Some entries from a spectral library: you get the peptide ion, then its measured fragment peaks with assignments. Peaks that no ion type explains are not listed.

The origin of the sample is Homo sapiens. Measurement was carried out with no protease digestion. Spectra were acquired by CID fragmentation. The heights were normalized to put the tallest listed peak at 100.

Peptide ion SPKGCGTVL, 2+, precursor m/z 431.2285
132.102	11	y1
231.171	5	y2
307.141	1	b7-H2O(2+)
316.146	1	b7(2+)
356.676	42	b8-H2O(2+)
365.681	20	b8(2+)
387.711	1	y8(2+)
473.220	1	b5
549.271	2	y6
613.276	16	b7-H2O
631.287	32	b7
677.366	2	y7
712.345	4	b8-H2O
730.356	100	b8
Reliability: 0.99

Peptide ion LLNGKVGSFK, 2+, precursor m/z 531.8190
199.181	23	a2
227.175	8	b2
409.729	7	y8-H2O(2+)
410.222	11	y8-NH3(2+)
418.735	86	y8(2+)
438.235	13	y4
466.269	4	y9-H2O(2+)
466.767	24	y9-NH3(2+)
475.278	31	y9(2+)
537.304	12	y5
625.405	6	b6
665.397	6	y6
722.421	32	y7
769.454	7	b8
818.452	12	y8-H2O
819.436	16	y8-NH3
836.462	100	y8
916.523	8	b9
949.551	4	y9
Reliability: 0.99

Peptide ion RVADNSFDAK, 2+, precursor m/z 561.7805
200.139	6	y2-H2O
218.150	24	y2
263.101	2	internal-FD
333.177	3	y3
442.241	44	b4
444.205	2	b8-H2O(2+)
444.695	3	b8-NH3(2+)
643.317	5	b6
681.320	30	y6
762.388	2	a7
790.388	8	b7
888.386	6	b8-NH3
905.412	100	b8
966.454	3	y9
976.451	25	b9
Reliability: 0.99

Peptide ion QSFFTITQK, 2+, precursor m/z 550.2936
198.087	14	b2-H2O
216.098	4	b2
230.113	4	internal-TQ
258.144	7	y2-NH3
275.171	8	y2
345.156	11	b3-H2O
346.140	4	b3-NH3
363.168	5	b3
376.219	74	y3
442.747	13	y7(2+)
489.303	51	y4
492.224	12	b4-H2O
493.208	25	b4-NH3
572.341	4	y5-H2O
590.351	100	y5
593.272	10	b5-H2O
594.256	20	b5-NH3
706.361	16	b6-H2O
707.341	12	b6-NH3
737.420	51	y6
807.408	10	b7-H2O
808.392	10	b7-NH3
884.489	58	y7
935.466	12	b8-H2O
953.475	7	b8
Reliability: 0.99

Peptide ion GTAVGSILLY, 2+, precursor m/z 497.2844
182.081	29	y1
295.165	45	y2
329.182	42	b4
386.202	14	b5
408.249	45	y3
473.236	71	b6
521.334	85	y4
568.308	14	b7-H2O
586.320	75	b7
665.388	62	y6
699.404	30	b8
764.454	28	y7
794.480	28	b9-H2O
812.489	100	b9
Reliability: 0.99

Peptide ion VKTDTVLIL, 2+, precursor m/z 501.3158
185.165	2	internal-VL-CO
213.159	3	internal-VL
227.176	11	y2-H2O
228.170	14	b2
245.186	21	y2
358.270	14	y3
370.222	1	b7-H2O(2+)
379.226	3	b7(2+)
426.763	34	b8-H2O(2+)
435.768	53	b8(2+)
444.246	2	b4
446.224	2	internal-KTDT
457.339	4	y4
545.292	6	b5
558.387	2	y5
626.354	3	b6-H2O
644.362	41	b6
739.438	1	b7-H2O
756.452	3	y7-H2O
757.446	74	b7
774.462	13	y7
852.525	1	b8-H2O
870.530	100	b8
884.545	2	y8-H2O
Reliability: 0.99